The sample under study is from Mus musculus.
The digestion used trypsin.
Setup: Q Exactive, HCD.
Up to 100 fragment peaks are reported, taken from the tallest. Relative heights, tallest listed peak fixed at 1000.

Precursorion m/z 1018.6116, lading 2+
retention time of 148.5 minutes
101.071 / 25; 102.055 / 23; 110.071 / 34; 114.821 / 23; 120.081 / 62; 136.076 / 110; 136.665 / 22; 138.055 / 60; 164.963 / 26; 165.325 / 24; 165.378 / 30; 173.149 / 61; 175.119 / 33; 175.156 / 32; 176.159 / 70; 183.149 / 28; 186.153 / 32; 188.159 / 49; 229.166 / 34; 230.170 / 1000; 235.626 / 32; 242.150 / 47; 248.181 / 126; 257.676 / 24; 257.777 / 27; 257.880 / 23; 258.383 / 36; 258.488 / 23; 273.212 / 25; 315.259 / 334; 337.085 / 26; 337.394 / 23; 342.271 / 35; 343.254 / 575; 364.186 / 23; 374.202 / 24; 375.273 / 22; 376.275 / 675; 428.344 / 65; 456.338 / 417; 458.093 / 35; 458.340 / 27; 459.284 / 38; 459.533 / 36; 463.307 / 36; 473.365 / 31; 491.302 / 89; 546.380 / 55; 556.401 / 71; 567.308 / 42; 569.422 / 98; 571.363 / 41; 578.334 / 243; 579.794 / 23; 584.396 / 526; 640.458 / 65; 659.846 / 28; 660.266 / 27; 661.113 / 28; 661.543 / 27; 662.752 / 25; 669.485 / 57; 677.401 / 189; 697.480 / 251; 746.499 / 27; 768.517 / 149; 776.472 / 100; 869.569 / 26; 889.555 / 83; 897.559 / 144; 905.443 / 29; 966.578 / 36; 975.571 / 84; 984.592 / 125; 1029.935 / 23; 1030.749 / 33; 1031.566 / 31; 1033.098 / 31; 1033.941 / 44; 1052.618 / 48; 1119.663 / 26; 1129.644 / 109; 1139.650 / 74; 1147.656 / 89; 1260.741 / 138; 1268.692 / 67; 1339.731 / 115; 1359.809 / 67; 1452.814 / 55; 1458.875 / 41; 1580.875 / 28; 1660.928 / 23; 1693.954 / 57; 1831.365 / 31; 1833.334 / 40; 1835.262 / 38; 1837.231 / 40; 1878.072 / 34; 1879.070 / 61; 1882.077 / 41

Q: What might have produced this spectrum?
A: (+229.16)-ILQIAESYLVVSDK(+229.16) [0.90]

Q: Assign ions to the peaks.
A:
m/z 101.07: imm Q
m/z 102.06: imm E
m/z 136.08: imm Y
m/z 230.17: whole tag
m/z 242.15: LQ internal
m/z 315.26: a1+
m/z 343.25: b1+
m/z 364.19: SYL internal
m/z 376.28: y1+
m/z 428.34: a2+
m/z 456.34: b2+
m/z 491.30: y2+
m/z 556.40: a3+
m/z 578.33: y3+
m/z 584.40: b3+
m/z 669.49: a4+
m/z 677.40: y4+
m/z 697.48: b4+
m/z 768.52: b5+
m/z 776.47: y5+
m/z 869.57: a6+
m/z 889.56: y6+
m/z 897.56: b6+
m/z 966.58: b7-H2O+
m/z 984.59: b7+
m/z 1052.62: y7+
m/z 1119.66: a8+
m/z 1129.64: b8-H2O+
m/z 1139.65: y8+
m/z 1147.66: b8+
m/z 1260.74: b9+
m/z 1268.69: y9+
m/z 1339.73: y10+
m/z 1359.81: b10+
m/z 1452.81: y11+
m/z 1458.88: b11+
m/z 1580.88: y12+
m/z 1660.93: b13+
m/z 1693.95: y13+